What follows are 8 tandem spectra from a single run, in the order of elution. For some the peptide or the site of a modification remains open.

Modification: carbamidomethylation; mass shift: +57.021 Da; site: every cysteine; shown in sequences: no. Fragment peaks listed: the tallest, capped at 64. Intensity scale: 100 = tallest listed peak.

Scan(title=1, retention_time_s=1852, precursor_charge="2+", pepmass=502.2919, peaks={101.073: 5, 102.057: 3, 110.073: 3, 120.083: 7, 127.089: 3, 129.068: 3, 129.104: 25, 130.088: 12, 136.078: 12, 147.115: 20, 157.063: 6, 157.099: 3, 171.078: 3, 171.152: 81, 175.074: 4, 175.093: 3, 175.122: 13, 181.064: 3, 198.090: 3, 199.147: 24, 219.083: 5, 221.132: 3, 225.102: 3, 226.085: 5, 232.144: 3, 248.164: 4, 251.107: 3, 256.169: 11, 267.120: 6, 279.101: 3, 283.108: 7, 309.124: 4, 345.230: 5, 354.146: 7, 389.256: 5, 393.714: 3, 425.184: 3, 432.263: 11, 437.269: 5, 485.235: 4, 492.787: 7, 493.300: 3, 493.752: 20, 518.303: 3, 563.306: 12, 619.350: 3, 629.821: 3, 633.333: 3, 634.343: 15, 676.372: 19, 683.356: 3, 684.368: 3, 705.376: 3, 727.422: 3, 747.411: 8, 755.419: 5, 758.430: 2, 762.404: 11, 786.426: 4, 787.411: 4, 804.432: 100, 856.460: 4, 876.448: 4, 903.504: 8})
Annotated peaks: 175.122 is y1 +R; 389.256 is y3 +TI; 518.303 is y4 +E; 619.350 is y5 +T; 676.372 is y6 +G; 747.411 is y7 +A; 804.432 is y8 +G; 903.504 is y9 +V; 199.147 is b2 +VV; 256.169 is b3 +G; 786.426 is y8-H2O; 787.411 is y8-NH3; 393.714 is y8-H2O++; 171.152 is a2; 492.787 is precursor-H2O++; 101.073 is internal-GA-CO; 129.068 is internal-GA; 129.104 is internal-VG-CO; 157.099 is internal-VG; 102.057 is Imm-E
First choice: VVGAGTETIR selected as M+1
ID confidence: very high, 99%
Elemental formula: C42H75N13O15 | Monoisotopic mass: 1001.5506 Da | Source protein: UDP-N-acetylglucosamine 1-carboxyvinyltransferase (murA, A0AAW8R974) | Organism: Carnobacterium divergens

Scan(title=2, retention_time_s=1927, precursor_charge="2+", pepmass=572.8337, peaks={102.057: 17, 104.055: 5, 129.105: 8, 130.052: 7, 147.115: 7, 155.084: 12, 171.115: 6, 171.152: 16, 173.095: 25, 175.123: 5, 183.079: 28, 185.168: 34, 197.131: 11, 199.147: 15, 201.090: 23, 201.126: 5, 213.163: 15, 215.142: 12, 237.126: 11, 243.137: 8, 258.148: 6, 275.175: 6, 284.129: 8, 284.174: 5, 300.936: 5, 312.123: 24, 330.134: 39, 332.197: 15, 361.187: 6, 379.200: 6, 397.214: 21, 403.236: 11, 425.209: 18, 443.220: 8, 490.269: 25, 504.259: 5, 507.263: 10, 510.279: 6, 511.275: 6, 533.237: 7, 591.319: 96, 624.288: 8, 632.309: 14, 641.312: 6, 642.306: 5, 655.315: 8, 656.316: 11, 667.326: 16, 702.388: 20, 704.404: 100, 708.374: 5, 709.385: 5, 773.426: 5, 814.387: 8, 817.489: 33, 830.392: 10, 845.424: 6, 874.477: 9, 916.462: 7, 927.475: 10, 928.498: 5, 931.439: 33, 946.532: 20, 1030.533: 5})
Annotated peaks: 147.115 is y1 +K; 275.175 is y2 +Q; 702.388 is y7; 773.426 is y8 +A; 874.477 is y9 +T; 171.115 is b2 +IG; 129.105 is y1-H2O; 258.148 is y2-NH3
First choice: IGVTAPSSGVQK selected as M+1
ID confidence: high, 90%
Elemental formula: C49H86N14O17 | Monoisotopic mass: 1142.6295 Da

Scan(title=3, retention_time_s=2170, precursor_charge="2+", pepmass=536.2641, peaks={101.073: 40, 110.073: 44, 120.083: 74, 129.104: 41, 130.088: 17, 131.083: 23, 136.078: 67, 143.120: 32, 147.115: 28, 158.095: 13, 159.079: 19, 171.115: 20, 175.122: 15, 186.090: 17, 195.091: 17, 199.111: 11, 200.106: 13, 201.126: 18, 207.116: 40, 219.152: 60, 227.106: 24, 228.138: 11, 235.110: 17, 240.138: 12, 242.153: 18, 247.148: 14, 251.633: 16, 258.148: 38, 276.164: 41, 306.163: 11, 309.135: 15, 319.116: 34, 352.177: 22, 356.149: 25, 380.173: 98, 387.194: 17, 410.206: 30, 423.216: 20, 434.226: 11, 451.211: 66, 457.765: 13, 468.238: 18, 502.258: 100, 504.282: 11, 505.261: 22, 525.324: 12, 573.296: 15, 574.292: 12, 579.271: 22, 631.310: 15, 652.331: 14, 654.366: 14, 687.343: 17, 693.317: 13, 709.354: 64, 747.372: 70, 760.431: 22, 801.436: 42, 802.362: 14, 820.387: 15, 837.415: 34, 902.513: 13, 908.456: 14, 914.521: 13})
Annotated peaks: 175.122 is y1 +R; 306.163 is y2 +M; 434.226 is y3 +Q; 505.261 is y4 +A; 652.331 is y5 +F; 709.354 is y6 +G; 837.415 is y7 +Q; 908.456 is y8 +A; 235.110 is b2 +YA; 158.095 is y1-NH3; 820.387 is y7-NH3; 207.116 is a2; 101.073 is Imm-Q; 120.083 is Imm-F; 136.078 is Imm-Y
First choice: YAQGFAQMR
ID confidence: very high, 99%
Elemental formula: C47H70N14O13S | Monoisotopic mass: 1070.4967 Da

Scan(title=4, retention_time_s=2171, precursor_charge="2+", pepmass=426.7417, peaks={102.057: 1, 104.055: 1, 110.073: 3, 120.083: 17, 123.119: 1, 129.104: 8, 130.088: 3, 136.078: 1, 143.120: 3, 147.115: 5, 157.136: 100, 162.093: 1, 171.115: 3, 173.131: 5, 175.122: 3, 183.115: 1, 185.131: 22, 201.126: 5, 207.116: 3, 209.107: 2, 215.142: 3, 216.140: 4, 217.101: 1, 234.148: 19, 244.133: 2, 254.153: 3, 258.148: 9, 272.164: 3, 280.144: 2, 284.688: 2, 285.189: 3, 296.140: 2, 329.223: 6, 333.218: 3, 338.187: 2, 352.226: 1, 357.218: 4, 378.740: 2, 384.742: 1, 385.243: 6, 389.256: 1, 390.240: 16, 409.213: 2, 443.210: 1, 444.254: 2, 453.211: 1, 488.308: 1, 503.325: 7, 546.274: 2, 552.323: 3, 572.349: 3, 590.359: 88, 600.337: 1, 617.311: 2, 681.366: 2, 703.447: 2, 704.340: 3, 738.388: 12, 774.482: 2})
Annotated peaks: 147.115 is y1 +K; 552.323 is y4 +KYN; 681.366 is y5 +E; 738.388 is y6 +G; 171.115 is b2 +LG; 129.104 is y1-H2O; 130.088 is y1-NH3; 244.133 is y2-NH3; 143.120 is a2; 272.164 is a3; 102.057 is Imm-E; 136.078 is Imm-Y
First choice: LGEKYNK selected as M+1
ID confidence: moderate, 75%

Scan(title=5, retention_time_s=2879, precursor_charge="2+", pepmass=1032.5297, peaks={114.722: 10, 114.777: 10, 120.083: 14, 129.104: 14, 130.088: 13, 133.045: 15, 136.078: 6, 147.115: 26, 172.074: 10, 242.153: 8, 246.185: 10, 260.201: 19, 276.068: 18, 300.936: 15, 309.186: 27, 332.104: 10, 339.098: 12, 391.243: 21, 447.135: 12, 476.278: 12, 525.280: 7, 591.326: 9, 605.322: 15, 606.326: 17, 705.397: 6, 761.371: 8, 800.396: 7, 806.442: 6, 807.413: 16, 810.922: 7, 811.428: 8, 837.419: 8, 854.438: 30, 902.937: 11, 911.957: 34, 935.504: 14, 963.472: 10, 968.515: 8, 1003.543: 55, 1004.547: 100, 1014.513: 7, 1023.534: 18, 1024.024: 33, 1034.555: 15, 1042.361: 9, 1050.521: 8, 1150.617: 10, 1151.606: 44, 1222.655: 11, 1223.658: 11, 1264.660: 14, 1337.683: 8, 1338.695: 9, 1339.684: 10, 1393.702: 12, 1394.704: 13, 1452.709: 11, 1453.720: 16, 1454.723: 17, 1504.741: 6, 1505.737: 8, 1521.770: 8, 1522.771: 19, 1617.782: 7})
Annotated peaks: 147.115 is y1 +K; 260.201 is y2 +I; 391.243 is y3 +M; 591.326 is y5 +AE; 935.504 is y8 +KSE; 1050.521 is y9 +D; 1264.660 is y11 +LT; 1393.702 is y12 +E; 1521.770 is y13 +Q; 810.922 is y14++ +V; 854.438 is y15++ +S; 911.957 is y16++ +N[Deamidated]; 242.153 is b3 +AGI; 800.396 is b8; 1014.513 is b10 +LT; 902.937 is b17++; 129.104 is y1-H2O; 130.088 is y1-NH3; 1504.741 is y13-NH3; 525.280 is b6-H2O; 1024.024 is precursor-NH3++; 811.428 is y14++ 13C; 1394.704 is y12 13C; 1505.737 is y13-NH3 13C
First choice: AGIN[Deamidated]SVQELTDKSEAEMIK
ID confidence: very high, 99%
Elemental formula: C86H146N22O34S | Monoisotopic mass: 2063.0093 Da

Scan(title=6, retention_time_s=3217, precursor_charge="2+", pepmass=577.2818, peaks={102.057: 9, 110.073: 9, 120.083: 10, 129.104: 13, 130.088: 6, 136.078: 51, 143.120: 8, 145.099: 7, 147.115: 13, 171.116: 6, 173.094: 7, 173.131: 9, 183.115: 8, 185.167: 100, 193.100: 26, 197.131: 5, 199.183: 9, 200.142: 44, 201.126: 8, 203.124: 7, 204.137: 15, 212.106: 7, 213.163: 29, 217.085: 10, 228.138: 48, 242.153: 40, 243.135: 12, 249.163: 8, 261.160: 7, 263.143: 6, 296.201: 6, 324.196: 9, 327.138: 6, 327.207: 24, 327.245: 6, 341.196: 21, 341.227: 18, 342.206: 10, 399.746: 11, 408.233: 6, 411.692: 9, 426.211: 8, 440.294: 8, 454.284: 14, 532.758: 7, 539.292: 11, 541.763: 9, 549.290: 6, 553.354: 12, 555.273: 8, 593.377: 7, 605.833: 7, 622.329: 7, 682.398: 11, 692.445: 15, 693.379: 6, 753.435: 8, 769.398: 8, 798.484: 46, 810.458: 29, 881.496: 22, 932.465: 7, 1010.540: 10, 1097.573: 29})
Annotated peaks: 147.115 is y1 +K; 261.160 is y2 +N; 408.233 is y3 +F; 622.329 is y5 +DV; 769.398 is y6 +F; 932.465 is y7 +Y; 129.104 is y1-H2O; 130.088 is y1-NH3; 193.100 is a2; 120.083 is Imm-F; 136.078 is Imm-Y
First choice: GYYFDVFNK selected as M+1
ID confidence: high, 90%
Elemental formula: C57H73N11O15 | Monoisotopic mass: 1151.5288 Da | Source protein: Multidrug ABC transporter ATP-binding protein (CKN69_03995, A0A7Z8D089) | Organism: Carnobacterium divergens

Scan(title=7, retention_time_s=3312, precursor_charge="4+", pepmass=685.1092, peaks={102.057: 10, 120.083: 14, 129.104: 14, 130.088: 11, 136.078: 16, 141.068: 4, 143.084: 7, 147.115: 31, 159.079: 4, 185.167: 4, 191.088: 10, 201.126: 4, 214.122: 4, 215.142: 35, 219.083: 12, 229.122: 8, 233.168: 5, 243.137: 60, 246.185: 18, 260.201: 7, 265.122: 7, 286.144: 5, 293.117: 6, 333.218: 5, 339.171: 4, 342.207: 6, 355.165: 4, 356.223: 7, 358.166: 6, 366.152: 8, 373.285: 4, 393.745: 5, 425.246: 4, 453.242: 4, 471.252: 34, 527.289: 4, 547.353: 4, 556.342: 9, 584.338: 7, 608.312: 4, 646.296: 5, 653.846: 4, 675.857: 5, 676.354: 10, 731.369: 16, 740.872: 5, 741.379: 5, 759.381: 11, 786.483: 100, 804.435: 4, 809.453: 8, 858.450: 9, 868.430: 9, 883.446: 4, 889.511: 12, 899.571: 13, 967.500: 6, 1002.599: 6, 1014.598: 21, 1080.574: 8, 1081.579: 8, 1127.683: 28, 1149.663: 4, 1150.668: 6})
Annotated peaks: 147.115 is y1 +K; 246.185 is y2 +V; 731.369 is y7; 868.430 is y8 +H; 967.500 is y9 +V; 1080.574 is y10 +L; 676.354 is y13++ +GDV; 740.872 is y14++ +E; 883.446 is y17++ +DGL; 646.296 is b6; 759.381 is b7 +I; 858.450 is b8 +V; 129.104 is y1-H2O; 130.088 is y1-NH3; 741.379 is b7-H2O; 286.144 is internal-IDG; 102.057 is Imm-E; 1081.579 is y10 13C
First choice: VKDGDMIVIDGLEGDVLVHPADSDVK selected as M+1
ID confidence: very high, 99%
Elemental formula: C118H194N30O42S | Monoisotopic mass: 2735.3688 Da | Source protein: Phosphoenolpyruvate-protein phosphotransferase (ptsP, A0A5F0N0H4) | Organism: Carnobacterium divergens

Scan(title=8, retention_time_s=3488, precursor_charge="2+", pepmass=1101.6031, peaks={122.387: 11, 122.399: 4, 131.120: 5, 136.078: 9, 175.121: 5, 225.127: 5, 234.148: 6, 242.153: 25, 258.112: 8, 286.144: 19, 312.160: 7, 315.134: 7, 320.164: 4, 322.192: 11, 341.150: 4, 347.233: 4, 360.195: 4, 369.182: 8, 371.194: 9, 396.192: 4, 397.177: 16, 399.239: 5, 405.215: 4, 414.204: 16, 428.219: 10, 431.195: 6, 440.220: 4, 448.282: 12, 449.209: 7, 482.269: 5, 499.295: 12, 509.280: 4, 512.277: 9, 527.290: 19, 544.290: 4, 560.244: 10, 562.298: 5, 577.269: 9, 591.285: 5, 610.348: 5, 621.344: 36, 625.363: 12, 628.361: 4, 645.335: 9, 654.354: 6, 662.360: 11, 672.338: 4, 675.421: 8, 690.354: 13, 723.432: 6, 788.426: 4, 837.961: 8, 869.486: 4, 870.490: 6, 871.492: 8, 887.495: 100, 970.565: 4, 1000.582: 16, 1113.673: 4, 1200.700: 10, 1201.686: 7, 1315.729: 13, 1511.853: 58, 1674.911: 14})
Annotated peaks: 234.148 is y2 +SK; 347.233 is y3 +L; 448.282 is y4 +T; 887.495 is y8; 1000.582 is y9 +I; 1113.673 is y10 +L; 1200.700 is y11 +S; 1315.729 is y12 +D; 1511.853 is y14 +PV; 1674.911 is y15 +Y; 837.961 is y15++; 242.153 is b2 +IQ; 371.194 is b3 +E; 428.219 is b4 +G; 527.290 is b5 +V; 690.354 is b6 +Y; 869.486 is y8-H2O; 225.127 is b2-NH3; 509.280 is b5-H2O; 672.338 is b6-H2O; 499.295 is a5; 662.360 is a6; 258.112 is internal-QE; 286.144 is internal-EGV; 312.160 is internal-PVD; 315.134 is internal-QEG; 320.164 is internal-GVY; 341.150 is internal-PDQ; 360.195 is internal-VYP; 414.204 is internal-QEGV; 440.220 is internal-PDQV; 449.209 is internal-EGVY; 512.277 is internal-PVDSL; 625.363 is internal-PVDSLI; 654.354 is internal-PDQVTL; 136.078 is Imm-Y; 870.490 is y8-H2O 13C
First choice: IQEGVYPVDSLIPDQVTLSK selected as M+1
ID confidence: very high, 99%
Elemental formula: C99H161N23O33 | Monoisotopic mass: 2200.1627 Da

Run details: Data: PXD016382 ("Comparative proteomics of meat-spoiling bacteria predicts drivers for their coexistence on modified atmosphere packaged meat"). Enzyme: trypsin. How were the spectra acquired? On Q Exactive HF-X, using HCD.